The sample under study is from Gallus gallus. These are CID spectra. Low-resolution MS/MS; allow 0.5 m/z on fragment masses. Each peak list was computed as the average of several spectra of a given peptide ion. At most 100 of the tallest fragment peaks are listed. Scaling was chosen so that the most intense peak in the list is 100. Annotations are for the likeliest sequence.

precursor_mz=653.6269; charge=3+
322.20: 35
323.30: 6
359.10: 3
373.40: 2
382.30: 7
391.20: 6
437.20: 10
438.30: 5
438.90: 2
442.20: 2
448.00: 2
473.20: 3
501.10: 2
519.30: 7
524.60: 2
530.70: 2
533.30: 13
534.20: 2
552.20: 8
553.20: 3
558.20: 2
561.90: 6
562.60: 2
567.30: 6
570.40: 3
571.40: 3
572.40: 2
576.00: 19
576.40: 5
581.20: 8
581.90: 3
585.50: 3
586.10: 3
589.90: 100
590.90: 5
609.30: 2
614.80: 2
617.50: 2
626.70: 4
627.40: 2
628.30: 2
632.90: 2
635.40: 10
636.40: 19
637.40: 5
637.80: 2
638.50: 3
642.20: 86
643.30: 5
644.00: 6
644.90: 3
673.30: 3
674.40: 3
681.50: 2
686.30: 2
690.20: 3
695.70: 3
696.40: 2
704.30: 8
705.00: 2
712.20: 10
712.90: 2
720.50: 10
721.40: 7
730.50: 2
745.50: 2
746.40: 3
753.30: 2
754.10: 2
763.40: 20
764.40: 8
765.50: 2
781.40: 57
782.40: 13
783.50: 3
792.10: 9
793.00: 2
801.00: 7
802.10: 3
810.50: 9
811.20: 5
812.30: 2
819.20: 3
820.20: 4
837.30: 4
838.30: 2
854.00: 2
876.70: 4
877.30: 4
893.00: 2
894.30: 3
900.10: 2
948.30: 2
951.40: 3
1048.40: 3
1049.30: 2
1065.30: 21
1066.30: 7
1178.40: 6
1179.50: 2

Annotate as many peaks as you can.
322.20 y2; 437.20 y3; 552.20 y4; 781.40 y6; 894.30 y7; 635.40 y10^2+; 359.10 b4; 519.30 b5; 576.00 b6; 690.20 b7; 837.30 b8; 951.40 b9; 1065.30 b10; 533.30 b10^2+; 1178.40 b11; 589.90 b11^2+; 704.30 b13^2+; 763.40 y6-H2O; 792.10 y13-H2O^2+; 810.50 b15-H2O^2+; 712.20 y12-H2O^2+ or y12-NH3^2+; 553.20 y4 M+1; 782.40 y6 M+1; 838.30 b8 M+1; 1066.30 b10 M+1; 1179.50 b11 M+1

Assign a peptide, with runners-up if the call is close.
#1 TSGLC[Carbamidomethyl]GNFNNIQTDDFR [99%]

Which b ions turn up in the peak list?
b4, b5, b6, b7, b8, b9, b10, b11 and b13.

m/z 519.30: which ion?
Identity of m/z 519.30: b5 - the first 5 residues (TSGLC), charge 1+.

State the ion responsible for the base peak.
The peak at m/z 589.90 is b11^2+: the first 11 residues (TSGLCGNFNNI), charge 2+.